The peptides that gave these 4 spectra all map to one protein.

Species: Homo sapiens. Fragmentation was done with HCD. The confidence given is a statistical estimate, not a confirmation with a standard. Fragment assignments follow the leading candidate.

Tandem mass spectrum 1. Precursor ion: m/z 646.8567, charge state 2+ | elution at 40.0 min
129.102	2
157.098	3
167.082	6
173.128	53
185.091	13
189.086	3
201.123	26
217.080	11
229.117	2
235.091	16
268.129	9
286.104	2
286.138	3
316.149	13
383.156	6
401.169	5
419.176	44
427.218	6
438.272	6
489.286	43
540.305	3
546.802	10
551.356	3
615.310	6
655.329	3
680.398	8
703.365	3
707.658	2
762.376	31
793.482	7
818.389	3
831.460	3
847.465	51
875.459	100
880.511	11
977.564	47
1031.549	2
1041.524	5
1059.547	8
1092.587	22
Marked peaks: 438.272 = y3 +YKK, 551.356 = y4 +I, 680.398 = y5 +E, 793.482 = y6 +L, 880.511 = y7 +S, 977.564 = y8 +P, 489.286 = y8^2, 1092.587 = y9 +D, 546.802 = y9^2, 201.123 = b2 +SL, 316.149 = b3 +D, 129.102 = y1-H2O, 173.128 = a2, 157.098 = int PS-CO, 167.082 = int PS-H2O, 185.091 = int PS, 229.117 = int LD, 427.218 = int PSLE, 540.305 = int PSLEI, 703.365 = int PSLEIY
Possible peptides:
1) SLDPSLEIYKK	0.99

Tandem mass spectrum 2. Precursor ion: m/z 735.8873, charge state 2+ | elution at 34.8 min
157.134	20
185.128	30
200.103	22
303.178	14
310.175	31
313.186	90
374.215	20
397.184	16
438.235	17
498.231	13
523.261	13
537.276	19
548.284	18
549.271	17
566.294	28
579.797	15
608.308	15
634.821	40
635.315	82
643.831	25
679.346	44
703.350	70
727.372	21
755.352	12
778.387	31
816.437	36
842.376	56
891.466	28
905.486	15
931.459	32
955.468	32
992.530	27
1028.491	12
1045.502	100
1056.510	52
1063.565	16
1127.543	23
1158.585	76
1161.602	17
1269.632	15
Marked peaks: 310.175 = y2 +YK, 438.235 = y3 +Q, 566.294 = y4 +Q, 703.350 = y5 +H, 816.437 = y6 +I, 931.459 = y7 +D, 1045.502 = y8 +N, 523.261 = y8^2, 1158.585 = y9 +L, 579.797 = y9^2, 643.831 = y10^2 +Q, 679.346 = y11^2 +A, 185.128 = b2 +LA, 313.186 = b3 +Q, 905.486 = b8, 1161.602 = b10 +QQ, 548.284 = y4-H2O, 549.271 = y4-NH3, 1028.491 = y8-NH3, 1269.632 = y10-NH3, 634.821 = y10-H2O^2, 635.315 = y10-NH3^2, 157.134 = a2, 727.372 = p-NH3^2, 200.103 = int AQ
Possible peptides:
1) LAQLNDIHQQYK	0.99

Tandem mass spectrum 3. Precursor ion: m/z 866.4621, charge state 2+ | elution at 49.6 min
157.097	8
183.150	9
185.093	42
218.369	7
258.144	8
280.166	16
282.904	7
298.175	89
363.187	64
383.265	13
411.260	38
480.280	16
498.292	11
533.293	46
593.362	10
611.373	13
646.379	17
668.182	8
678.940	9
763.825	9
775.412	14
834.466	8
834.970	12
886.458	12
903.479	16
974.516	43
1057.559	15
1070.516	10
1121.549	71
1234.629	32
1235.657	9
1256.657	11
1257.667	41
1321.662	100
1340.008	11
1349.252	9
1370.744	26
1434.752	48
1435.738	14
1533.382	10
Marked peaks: 363.187 = y3 +SEK, 533.293 = y5 +GI, 646.379 = y6 +L, 775.412 = y7 +E, 903.479 = y8 +Q, 974.516 = y9 +A, 1121.549 = y10 +M[Oxidation], 1234.629 = y11 +L, 1321.662 = y12 +S, 1434.752 = y13 +L, 185.093 = b2 +SP, 298.175 = b3 +I, 411.260 = b4 +L, 498.292 = b5 +S, 611.373 = b6 +L, 1256.657 = b12, 258.144 = y2-H2O, 886.458 = y8-NH3, 1057.559 = y10-CH4SO, 1257.667 = y12-CH4SO, 1370.744 = y13-CH4SO, 280.166 = b3-H2O, 480.280 = b5-H2O, 593.362 = b6-H2O, 157.097 = a2, 383.265 = a4, 834.466 = p-CH4SO^2, 834.970 = p-CH4SO^2 13C
Possible peptides:
1) SPILSLM[Oxidation]AQELGISEK	0.99

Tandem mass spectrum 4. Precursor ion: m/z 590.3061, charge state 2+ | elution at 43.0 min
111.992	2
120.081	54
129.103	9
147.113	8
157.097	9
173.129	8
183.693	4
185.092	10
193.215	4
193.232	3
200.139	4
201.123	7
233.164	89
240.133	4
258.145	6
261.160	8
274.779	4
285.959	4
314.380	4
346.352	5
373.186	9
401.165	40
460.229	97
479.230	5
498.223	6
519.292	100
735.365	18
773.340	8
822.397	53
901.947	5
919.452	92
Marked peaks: 147.113 = y1 +K, 519.292 = y4 +PFQ, 735.365 = y6 +TD, 822.397 = y7 +S, 919.452 = y8 +P, 460.229 = y8^2, 261.160 = b2 +FI, 129.103 = y1-H2O, 258.145 = y2-NH3, 233.164 = a2, 157.097 = int PS-CO, 185.092 = int PS, 373.186 = int PFQ, 401.165 = int PSTD, 498.223 = int PSTDP, 120.081 = immonium F
Possible peptides:
1) FIPSTDPFQK	0.99

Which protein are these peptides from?
Coiled-coil domain-containing protein 134 (CCDC134, Q9H6E4).

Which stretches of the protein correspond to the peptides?
SLDPSLEIYKK (27-37), LAQLNDIHQQYK (53-64), SPILSLMAQELGISEK (159-174), FIPSTDPFQK (189-198).

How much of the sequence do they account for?
They cover 49 of 229 residues (21%).